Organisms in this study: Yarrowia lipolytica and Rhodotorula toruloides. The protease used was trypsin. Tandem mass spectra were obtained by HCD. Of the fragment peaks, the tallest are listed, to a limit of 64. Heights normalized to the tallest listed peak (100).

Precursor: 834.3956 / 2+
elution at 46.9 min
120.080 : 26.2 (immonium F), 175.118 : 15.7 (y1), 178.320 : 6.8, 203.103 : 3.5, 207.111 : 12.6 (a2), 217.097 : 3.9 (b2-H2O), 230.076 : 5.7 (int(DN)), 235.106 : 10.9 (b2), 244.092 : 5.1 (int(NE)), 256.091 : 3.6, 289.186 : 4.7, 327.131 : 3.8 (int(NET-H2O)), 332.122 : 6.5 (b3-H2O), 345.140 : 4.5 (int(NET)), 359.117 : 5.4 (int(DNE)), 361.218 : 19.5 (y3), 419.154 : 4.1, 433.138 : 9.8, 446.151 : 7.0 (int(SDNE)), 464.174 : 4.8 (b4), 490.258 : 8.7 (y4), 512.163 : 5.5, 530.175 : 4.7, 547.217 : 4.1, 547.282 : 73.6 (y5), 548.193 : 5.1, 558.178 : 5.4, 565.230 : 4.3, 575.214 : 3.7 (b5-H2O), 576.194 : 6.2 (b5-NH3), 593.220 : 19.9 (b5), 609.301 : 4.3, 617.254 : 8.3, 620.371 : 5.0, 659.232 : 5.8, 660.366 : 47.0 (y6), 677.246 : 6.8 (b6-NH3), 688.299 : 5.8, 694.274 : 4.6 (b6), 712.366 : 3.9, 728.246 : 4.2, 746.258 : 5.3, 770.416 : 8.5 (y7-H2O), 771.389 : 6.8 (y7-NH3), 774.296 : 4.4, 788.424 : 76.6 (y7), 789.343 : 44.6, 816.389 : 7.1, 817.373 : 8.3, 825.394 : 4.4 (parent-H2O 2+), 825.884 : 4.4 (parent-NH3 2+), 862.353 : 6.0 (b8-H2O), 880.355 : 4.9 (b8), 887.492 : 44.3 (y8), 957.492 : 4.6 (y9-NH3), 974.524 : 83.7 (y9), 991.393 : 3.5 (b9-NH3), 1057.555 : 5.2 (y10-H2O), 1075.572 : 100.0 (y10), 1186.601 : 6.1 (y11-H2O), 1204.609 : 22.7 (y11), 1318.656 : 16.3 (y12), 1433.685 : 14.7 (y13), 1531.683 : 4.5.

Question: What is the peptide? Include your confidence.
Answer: FSDNETSVQIGESVR (very high, 99%)

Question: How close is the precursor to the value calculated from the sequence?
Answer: Since the calculated m/z is 834.3972, the error works out to -1.9 ppm.

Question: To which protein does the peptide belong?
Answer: ribose-phosphate diphosphokinase (RHTO0S_04e01794g, A0A061AWN5, Rhodotorula toruloides), residues 38 to 52; the same sequence is also encoded elsewhere (other genes: 2).

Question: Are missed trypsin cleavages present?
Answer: Missed cleavages: none.

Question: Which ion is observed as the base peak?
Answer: The peak at m/z 1075.572 is the ion y10, which here means the last 10 residues (TSVQIGESVR), charge 1+.